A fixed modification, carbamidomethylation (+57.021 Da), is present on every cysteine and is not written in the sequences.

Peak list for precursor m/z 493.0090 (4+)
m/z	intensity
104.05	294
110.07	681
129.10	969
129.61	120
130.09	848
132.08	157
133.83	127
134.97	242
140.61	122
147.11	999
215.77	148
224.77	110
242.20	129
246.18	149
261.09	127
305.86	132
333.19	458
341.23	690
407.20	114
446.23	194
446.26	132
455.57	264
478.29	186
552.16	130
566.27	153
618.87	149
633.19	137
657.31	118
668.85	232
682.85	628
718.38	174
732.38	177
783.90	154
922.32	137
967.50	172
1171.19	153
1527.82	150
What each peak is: 147.11 (y1 +K); 246.18 (y2 +V); 341.23 (b3 +RLA); 478.29 (b4 +H); 682.85 (b11(2+)); 455.57 (b11(3+)); 732.38 (b12(2+) +V); 129.10 (y1-H2O); 130.09 (y1-NH3); 242.20 (a2); 261.09 (int(ME)); 104.05 (imm(M)); 110.07 (imm(H))
Putative IDs:
#1 RLAHCEELRAQVMEVK (prob. 0.90)
Modified residues: only the fixed ones | Molecular formula: C82H141N27O25S2 | Calculated mass: 1968.0033 Da | Error: +1.8 ppm | Cleavages seen: 6 of 15 | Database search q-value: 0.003 | From protein: Eukaryotic translation initiation factor 5B (Eif5b, Q05D44) | Position in protein: 845-860 | Organism: Mus musculus | Neutral mass: 1968.007 Da

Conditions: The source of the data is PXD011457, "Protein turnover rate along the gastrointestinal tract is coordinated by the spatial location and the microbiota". Source species: Mus musculus. Epithelial cells were lysed in boiling SDS buffer, digested with LysC by FASP and fractionated by SAX into pH fractions. Mucus samples were prepared by FASP with guanidinium chloride. Analysis was by nanoLC-MS/MS on a Q Exactive. Conditions of this sample: fraction: SAX fraction pH 11. Precursor fragmentation: HCD.